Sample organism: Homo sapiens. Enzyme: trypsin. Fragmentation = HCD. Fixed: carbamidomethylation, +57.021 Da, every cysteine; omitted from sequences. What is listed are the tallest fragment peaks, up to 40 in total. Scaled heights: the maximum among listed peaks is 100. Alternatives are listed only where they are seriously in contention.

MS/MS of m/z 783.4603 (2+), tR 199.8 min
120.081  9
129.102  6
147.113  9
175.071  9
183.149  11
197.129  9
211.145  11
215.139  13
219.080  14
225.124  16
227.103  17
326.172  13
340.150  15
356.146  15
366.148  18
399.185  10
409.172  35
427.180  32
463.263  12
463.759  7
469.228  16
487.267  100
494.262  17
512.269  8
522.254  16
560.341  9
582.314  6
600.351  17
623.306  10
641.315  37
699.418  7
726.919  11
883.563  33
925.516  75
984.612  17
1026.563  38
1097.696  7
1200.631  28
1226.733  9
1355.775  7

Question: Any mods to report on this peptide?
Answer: No, there is none to report.

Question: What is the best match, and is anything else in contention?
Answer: LPEELTPLILATQK (confidence 99%)

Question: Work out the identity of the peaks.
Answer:
y1-18: 129.10
y1: 147.11
a2: 183.15
b2: 211.15
b4: 469.23
y5: 560.34
b5: 582.31
y13^2+: 726.92
y8: 883.56
y9: 984.61
y10: 1097.70
y11: 1226.73
y12: 1355.78

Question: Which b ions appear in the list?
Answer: b2, b4 and b5.